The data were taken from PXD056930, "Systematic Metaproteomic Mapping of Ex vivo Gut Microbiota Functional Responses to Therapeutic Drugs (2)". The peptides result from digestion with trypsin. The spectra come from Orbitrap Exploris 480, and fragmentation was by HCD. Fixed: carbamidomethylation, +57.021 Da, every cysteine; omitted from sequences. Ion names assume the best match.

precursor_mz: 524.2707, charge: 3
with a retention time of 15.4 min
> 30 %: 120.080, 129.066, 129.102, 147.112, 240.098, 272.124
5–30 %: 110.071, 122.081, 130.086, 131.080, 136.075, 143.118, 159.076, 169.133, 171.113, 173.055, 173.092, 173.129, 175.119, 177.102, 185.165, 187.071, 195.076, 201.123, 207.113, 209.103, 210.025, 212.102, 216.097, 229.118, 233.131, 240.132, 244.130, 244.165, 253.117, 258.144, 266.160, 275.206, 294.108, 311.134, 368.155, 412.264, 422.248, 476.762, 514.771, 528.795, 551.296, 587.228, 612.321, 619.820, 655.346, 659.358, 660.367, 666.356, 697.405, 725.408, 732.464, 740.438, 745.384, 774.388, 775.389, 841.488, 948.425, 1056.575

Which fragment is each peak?
* 147.11 = y1
* 275.21 = y2
* 412.26 = y3
* 740.44 = y6
* 841.49 = y7
* 1056.58 = y9
* 528.80 = y9^2+
* 666.36 = y12^2+
* 240.10 = b2
* 311.13 = b3
* 368.16 = b4
* 129.10 = y1-H2O
* 130.09 = y1-NH3
* 476.76 = y8-NH3^2+
* 294.11 = b3-NH3
* 212.10 = a2
* 110.07 = immonium H
* 120.08 = immonium F

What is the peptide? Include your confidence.
(-17.03)-QQAGFSQTSQIHKK
Estimated confidence: near certain, 99%